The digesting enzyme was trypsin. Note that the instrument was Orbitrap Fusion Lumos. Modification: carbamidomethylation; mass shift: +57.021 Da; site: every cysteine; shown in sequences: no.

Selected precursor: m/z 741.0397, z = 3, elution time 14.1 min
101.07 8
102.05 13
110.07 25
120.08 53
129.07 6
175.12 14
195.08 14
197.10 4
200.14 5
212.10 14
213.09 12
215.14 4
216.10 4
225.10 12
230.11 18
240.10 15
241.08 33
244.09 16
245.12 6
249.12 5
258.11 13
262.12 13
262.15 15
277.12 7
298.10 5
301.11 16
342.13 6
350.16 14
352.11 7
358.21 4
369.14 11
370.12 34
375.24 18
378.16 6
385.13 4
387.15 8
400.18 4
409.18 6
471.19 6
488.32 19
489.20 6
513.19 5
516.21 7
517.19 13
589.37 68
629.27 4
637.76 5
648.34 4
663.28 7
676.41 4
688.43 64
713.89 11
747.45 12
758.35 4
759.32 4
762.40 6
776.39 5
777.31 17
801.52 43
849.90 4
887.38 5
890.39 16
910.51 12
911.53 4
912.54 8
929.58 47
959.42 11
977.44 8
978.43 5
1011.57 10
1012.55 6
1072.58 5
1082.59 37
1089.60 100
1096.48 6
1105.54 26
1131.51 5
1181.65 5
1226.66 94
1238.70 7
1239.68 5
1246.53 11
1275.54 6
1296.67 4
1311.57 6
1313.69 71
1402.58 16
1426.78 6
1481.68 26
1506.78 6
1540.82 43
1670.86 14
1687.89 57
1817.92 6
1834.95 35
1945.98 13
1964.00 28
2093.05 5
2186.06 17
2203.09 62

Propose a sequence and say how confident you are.
QEEFFNLSHCQLVTLISR [near certain, 99%]

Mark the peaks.
175.12 y1; 262.15 y2; 375.24 y3; 488.32 y4; 589.37 y5; 688.43 y6; 801.52 y7; 929.58 y8; 1089.60 y9; 1226.66 y10; 1313.69 y11; 1426.78 y12; 713.89 y12^2+; 1540.82 y13; 1687.89 y14; 1834.95 y15; 1964.00 y16; 2093.05 y17; 258.11 b2; 387.15 b3; 245.12 y2-17; 358.21 y3-17; 912.54 y8-17; 1072.58 y9-17; 1296.67 y11-17; 648.34 y11-18^2+; 762.40 y13-17^2+; 1670.86 y14-17; 1817.92 y15-17; 1945.98 y16-18; 240.10 b2-18; 241.08 b2-17; 369.14 b3-18; 370.12 b3-17; 516.21 b4-18; 517.19 b4-17; 663.28 b5-18; 777.31 b6-18; 637.76 b10-18^2+; 1402.58 b11-18; 101.07 a1; 230.11 a2; 197.10 internal SH-28; 215.14 internal TL; 225.10 internal SH; 249.12 internal EF-28; 262.12 internal FN; 277.12 internal EF; 298.10 internal HC; 385.13 internal SHC; 409.18 internal FFN; 513.19 internal SHCQ; 102.05 imm. E; 110.07 imm. H; 120.08 imm. F

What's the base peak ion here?
The ion y9 gives the peak at m/z 1089.60; it corresponds to the last 9 residues (CQLVTLISR), charge 1+.

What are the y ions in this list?
y1, y2, y3, y4, y5, y6, y7, y8, y9, y10, y11, y12, y13, y14, y15, y16 and y17.

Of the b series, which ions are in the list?
b2 and b3.